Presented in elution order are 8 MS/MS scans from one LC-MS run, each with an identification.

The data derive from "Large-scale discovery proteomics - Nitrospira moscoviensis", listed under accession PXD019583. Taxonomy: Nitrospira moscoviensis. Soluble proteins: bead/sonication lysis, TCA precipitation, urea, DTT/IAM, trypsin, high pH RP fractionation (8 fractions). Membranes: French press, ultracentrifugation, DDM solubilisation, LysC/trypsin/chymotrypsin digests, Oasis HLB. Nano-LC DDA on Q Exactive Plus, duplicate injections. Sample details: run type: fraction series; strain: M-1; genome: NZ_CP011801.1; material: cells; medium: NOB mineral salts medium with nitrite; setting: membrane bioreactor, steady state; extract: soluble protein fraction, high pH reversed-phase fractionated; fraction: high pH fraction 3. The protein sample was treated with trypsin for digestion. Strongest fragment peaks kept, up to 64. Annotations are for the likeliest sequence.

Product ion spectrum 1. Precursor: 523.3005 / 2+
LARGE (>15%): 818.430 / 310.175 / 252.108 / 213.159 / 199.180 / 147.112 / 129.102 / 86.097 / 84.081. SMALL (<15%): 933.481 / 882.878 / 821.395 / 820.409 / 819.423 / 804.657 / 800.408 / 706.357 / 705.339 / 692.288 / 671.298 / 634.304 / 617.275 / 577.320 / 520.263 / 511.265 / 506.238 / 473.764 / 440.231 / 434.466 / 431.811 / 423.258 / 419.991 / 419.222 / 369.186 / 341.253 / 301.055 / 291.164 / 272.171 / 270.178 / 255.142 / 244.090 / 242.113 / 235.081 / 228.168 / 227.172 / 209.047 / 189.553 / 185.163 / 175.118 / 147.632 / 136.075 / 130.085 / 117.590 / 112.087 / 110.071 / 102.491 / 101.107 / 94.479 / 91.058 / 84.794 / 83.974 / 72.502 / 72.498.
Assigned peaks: 129.102 -> y1-H2O; 86.097 -> imm. L/I; 818.430 -> y9; 84.081 -> imm. K-NH3; 147.112 -> y1; 705.339 -> y8; 473.764 -> y10++; 291.164 -> y3; 228.168 -> b2; 634.304 -> y7; 130.085 -> y1-NH3; 419.222 -> y5; 800.408 -> y9-H2O; 341.253 -> b3; 101.107 -> imm. K; 520.263 -> y6; 617.275 -> y7-NH3
What it could be: {"VKLANTGASGK": 0.99}
Mods: none | Precursor mass error: -6.0 ppm | Protein match: Transcriptional regulator (NITMOv2_4136, A0A0K2GHS5) | Residues the ladder does not order: G7-A8, S9-G10

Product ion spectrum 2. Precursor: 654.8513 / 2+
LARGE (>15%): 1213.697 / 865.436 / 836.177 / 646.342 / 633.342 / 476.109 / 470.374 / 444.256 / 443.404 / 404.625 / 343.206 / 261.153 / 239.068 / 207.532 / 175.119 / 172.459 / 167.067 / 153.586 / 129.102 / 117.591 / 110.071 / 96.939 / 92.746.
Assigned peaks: 444.256 -> y4; 175.119 -> y1; 865.436 -> b7; 646.342 -> p-NH3++; 343.206 -> y3; 110.071 -> imm. H
What it could be: {"ITLHREDTPAR": 0.90}
Mods: none | Precursor mass error: -5.0 ppm | Protein match: STAS domain-containing protein (NITMOv2_0023, A0A0K2G7B0) | Residues the ladder does not order: I1-D7, P9-A10

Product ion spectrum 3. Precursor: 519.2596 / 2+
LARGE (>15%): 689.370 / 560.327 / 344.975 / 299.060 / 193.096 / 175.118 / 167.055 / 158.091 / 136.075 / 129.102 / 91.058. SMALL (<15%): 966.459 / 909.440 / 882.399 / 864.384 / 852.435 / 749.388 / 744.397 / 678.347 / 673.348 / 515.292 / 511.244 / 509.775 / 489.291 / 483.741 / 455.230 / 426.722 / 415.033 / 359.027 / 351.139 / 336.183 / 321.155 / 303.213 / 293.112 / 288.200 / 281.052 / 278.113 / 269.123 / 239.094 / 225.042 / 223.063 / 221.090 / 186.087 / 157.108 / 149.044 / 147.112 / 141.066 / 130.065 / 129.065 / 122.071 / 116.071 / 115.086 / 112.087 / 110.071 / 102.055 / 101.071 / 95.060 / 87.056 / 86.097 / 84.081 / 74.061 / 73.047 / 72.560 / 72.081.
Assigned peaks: 136.075 -> imm. Y; 175.118 -> y1; 689.370 -> y5; 560.327 -> y4; 158.091 -> a3; 186.087 -> b3; 483.741 -> y8++; 84.081 -> imm. K-NH3; 129.065 -> b2; 489.291 -> y3; 112.087 -> imm. R-NH3; 101.071 -> a2; 303.213 -> y2; 157.108 -> y1-H2O; 455.230 -> y7++; 426.722 -> y6++; 336.183 -> y5-H2O++; 852.435 -> y6; 278.113 -> int(GGY); 102.055 -> imm. E
What it could be: {"AGGYEAWKR": 0.99}
Mods: none | Precursor mass error: -4.2 ppm | Protein match: NADH-quinone oxidoreductase, subunit F (nuoF, A0A0K2GHL7) | Residues the ladder does not order: none

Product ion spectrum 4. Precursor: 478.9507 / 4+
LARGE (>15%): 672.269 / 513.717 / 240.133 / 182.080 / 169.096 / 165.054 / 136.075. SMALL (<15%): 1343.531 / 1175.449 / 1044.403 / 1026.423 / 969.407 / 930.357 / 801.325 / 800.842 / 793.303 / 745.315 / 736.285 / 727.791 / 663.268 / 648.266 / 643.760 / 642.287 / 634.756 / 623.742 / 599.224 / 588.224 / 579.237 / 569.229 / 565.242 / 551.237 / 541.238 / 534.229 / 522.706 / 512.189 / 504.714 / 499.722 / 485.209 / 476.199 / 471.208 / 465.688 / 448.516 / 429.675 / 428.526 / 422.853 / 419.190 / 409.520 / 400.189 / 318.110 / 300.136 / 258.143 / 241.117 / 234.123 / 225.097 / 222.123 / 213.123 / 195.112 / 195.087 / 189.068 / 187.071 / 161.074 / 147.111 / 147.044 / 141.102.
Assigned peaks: 136.075 -> imm. Y; 182.080 -> y1; 240.133 -> b2-H2O; 169.096 -> b3-H2O++; 428.526 -> b13+++; 258.143 -> b2; 642.287 -> b13++; 241.117 -> b2-NH3; 161.074 -> int(MG-CO); 189.068 -> int(MG); 318.110 -> int(GME); 534.229 -> b16+++; 187.071 -> int(EG); 551.237 -> int(PAMGGH); 409.520 -> b12+++; 195.087 -> int(GH); 800.842 -> b16++; 225.097 -> int(HS); 300.136 -> int(PAM)
What it could be: {"KEPAMGGHGHSHGMEGMY": 0.90}
Mods: none | Precursor mass error: -4.1 ppm | Protein match: Chaperonin GroEL (groEL, A0A0K2G9S5) | Residues the ladder does not order: K1-E2, P3-H12, M14-G16

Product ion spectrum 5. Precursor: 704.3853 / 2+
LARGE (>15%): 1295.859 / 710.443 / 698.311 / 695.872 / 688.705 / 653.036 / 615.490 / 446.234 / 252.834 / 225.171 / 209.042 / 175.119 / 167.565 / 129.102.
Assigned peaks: 698.311 -> y6; 710.443 -> b6; 175.119 -> y1; 695.872 -> p-NH3++; 446.234 -> y4
What it could be: {"RILVIDHDEAAR": 0.90}
Mods: none | Precursor mass error: -4.9 ppm | Protein match: Response regulatory domain-containing protein (NITMOv2_4041, A0A0K2GHK2) | Residues the ladder does not order: R1-D6, H7-D8, E9-A11

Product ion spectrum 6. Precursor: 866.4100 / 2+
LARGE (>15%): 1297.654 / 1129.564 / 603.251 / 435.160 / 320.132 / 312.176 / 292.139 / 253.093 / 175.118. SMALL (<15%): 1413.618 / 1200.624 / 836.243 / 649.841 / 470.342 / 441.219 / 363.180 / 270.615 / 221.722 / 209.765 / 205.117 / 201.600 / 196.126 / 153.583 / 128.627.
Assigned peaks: 435.160 -> b4; 1297.654 -> y12; 320.132 -> b3; 312.176 -> y2; 1129.564 -> y10; 175.118 -> y1; 292.139 -> a3; 253.093 -> int(HD); 603.251 -> b6; 1200.624 -> y11; 441.219 -> y3
What it could be: {"(pyro)-QAHDPAGSGQFLVEHR": 0.90}
Mods: cyclisation to pyroglutamate on the N-terminus | Precursor mass error: -4.1 ppm | Protein match: histidine kinase (NITMOv2_0173, A0A0K2G6N9) | Residues the ladder does not order: Q1-H3, G7-V13

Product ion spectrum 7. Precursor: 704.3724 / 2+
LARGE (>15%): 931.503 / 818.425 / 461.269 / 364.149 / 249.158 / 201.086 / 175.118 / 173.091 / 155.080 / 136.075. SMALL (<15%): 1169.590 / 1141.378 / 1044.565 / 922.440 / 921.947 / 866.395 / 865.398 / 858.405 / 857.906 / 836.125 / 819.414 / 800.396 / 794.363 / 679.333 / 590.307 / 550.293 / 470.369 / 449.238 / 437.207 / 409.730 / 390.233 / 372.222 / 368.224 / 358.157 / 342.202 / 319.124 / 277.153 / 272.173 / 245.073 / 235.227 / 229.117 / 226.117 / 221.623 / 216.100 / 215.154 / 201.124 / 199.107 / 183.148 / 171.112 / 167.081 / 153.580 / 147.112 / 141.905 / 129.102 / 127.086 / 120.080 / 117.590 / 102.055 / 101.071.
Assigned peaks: 136.075 -> imm. Y; 201.086 -> b2; 364.149 -> b3; 931.503 -> y9; 173.091 -> a2; 249.158 -> int(YL-CO); 818.425 -> b7; 461.269 -> y5; 147.112 -> y1; 390.233 -> y4; 277.153 -> int(YL); 102.055 -> imm. E; 229.117 -> int(LD); 129.102 -> y1-H2O; 358.157 -> int(DLE); 342.202 -> int(LLD); 372.222 -> y4-H2O; 201.124 -> int(LD-CO)
What it could be: {"AEYLLDLEAGSVK": 0.99}
Mods: none | Precursor mass error: +0.7 ppm | Protein match: Co-chaperone protein HscB (Hsc20) (hscB, A0A0K2GIA3) | Residues the ladder does not order: A1-E2, L5-L7, G10-V12
Probably mixed in: LGPGAPREPIQEADEIFDR (3+, m/z 704.02): 171.112 -> b2; 175.118 -> y1; 550.293 -> y4; 679.333 -> y5; 794.363 -> y6; 865.398 -> y7

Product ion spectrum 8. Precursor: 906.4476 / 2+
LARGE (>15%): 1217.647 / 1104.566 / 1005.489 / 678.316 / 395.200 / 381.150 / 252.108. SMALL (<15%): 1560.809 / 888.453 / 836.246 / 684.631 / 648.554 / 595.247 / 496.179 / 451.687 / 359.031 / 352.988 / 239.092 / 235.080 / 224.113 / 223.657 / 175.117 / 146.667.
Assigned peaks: 678.316 -> y6; 252.108 -> b2; 395.200 -> y3; 381.150 -> b3; 1005.489 -> y9; 1217.647 -> y11; 1104.566 -> y10; 235.080 -> b2-NH3; 496.179 -> b4; 595.247 -> b5; 175.117 -> y1; 1560.809 -> y14; 224.113 -> a2
What it could be: {"NHEDVLVLVDPADYGR": 0.99}
Mods: none | Precursor mass error: -2.4 ppm | Protein match: Bifunctional purine biosynthesis protein PurH (purH, A0A0K2GBZ2) | Residues the ladder does not order: N1-H2, L8-D10, P11-D13, Y14-G15